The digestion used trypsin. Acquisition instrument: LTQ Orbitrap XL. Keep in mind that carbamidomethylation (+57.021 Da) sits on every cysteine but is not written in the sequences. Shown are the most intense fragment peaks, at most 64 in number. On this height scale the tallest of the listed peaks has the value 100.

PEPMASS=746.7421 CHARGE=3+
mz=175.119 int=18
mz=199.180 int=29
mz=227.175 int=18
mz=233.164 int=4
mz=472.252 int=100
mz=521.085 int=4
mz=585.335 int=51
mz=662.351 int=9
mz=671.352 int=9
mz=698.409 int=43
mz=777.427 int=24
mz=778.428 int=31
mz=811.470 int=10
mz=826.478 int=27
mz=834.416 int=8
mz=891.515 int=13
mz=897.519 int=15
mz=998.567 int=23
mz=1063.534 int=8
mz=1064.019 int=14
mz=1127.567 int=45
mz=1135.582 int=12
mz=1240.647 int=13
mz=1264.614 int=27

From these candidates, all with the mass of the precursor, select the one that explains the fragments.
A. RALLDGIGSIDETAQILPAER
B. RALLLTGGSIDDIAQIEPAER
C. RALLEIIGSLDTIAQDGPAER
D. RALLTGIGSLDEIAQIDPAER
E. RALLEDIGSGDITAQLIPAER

E; RALLEDIGSGDITAQLIPAER. b and y ions matched to peaks: 9 for A, 2 for B, 3 for C, 3 for D and 11 for E.

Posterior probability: 90%
Matched peaks: 472.252: y4, 585.335: y5, 1127.567: b11, 698.409: y6, 199.180: internal LL-CO, 826.478: y7, 998.567: y9, 175.119: y1, 227.175: internal LL, 897.519: y8, 1240.647: b12, 811.470: b7, 671.352: b13²⁺, 662.351: b13-H2O²⁺